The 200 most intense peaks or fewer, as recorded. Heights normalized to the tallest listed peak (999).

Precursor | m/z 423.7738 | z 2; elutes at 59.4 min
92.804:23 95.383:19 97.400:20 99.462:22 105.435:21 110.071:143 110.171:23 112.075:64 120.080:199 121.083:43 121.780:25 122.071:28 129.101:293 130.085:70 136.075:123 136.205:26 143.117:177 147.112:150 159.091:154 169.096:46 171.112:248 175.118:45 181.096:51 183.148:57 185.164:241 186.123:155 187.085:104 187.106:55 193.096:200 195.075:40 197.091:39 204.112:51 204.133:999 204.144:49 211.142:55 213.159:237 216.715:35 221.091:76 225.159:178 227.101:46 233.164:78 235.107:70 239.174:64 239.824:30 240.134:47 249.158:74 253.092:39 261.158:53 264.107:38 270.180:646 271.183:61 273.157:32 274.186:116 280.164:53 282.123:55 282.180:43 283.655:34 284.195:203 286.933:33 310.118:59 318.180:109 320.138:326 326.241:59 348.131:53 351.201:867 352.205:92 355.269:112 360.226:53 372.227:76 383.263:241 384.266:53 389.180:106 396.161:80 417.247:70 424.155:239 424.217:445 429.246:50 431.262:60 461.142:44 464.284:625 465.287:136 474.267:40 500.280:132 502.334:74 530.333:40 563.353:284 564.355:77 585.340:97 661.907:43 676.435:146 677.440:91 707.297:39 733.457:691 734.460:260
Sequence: IGLVLFGK, probability 0.99
Modified residues: none
Formula: C42H71N9O9
Mass error: -5.2 ppm
Intensity explained: 64%
Measured neutral mass: 845.533 Da
Residues whose order the peaks leave open: none
Matched peaks:
* 120.08 = imm F
* 121.08 = imm F isotope
* 129.10 = y1-H2O
* 130.09 = y1-NH3
* 143.12 = a2
* 147.11 = y1
* 171.11 = b2
* 185.16 = internal-LV-CO
* 186.12 = y2-H2O
* 187.11 = y2-NH3
* 204.13 = y2
* 213.16 = internal-LV
* 233.16 = internal-LF-CO
* 261.16 = internal-LF
* 270.18 = internal-GLV
* 271.18 = internal-GLV isotope
* 282.18 = y5++
* 284.20 = b3
* 318.18 = internal-LFG
* 326.24 = internal-LVL
* 351.20 = y3
* 352.21 = y3 isotope
* 355.27 = a4
* 360.23 = internal-VLF
* 383.26 = b4
* 384.27 = b4 isotope
* 417.25 = internal-VLFG
* 464.28 = y4
* 465.29 = y4 isotope
* 563.35 = y5
* 564.36 = y5 isotope
* 676.44 = y6
* 677.44 = y6 isotope
* 733.46 = y7
* 734.46 = y7 isotope

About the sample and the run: For digestion, trypsin was used. Spectra from Orbitrap Fusion Lumos, fragmentation method HCD.